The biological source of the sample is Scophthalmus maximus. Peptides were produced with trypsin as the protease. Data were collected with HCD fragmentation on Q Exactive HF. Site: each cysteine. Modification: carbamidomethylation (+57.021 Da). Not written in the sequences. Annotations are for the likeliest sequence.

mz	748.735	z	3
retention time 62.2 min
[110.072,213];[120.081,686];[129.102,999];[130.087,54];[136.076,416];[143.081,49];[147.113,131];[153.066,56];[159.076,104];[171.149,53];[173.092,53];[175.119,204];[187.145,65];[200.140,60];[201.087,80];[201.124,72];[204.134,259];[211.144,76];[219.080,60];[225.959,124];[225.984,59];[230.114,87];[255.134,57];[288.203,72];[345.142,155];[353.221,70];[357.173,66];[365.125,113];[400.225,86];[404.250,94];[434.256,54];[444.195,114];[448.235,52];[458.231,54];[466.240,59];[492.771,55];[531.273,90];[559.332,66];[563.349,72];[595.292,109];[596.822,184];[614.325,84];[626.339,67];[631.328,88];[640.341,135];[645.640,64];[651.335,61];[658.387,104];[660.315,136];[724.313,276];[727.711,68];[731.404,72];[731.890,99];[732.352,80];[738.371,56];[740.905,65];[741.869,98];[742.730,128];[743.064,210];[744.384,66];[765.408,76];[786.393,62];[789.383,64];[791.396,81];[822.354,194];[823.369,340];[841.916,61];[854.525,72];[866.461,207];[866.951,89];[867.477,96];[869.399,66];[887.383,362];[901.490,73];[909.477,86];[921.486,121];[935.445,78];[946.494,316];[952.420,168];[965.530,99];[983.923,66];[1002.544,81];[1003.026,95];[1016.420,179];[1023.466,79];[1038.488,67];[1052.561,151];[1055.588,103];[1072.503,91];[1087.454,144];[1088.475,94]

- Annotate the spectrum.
  y1-H2O: 129.10
Imm-F: 120.08
Imm-Y: 136.08
y17(2+): 946.49
y2: 204.13
Imm-H: 110.07
parent-NH3(3+): 743.06
y8: 866.46
b10(2+): 596.82
y10: 1052.56
b11(2+): 640.34
y1: 147.11
parent-H2O(3+): 742.73
b9: 1055.59
b13-NH3(2+): 731.89
y9: 965.53
y4: 404.25
b11-H2O(2+): 631.33
y7: 765.41
b5: 563.35
b3: 353.22
y1-NH3: 130.09

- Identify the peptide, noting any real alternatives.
  (pyro)-QLKPLTVYEHSVTFVDTVGK [0.99]

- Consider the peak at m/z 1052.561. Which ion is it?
  Peak m/z 1052.561 -> y10: the last 10 residues (SVTFVDTVGK), charge 1+.

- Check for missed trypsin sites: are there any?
  No.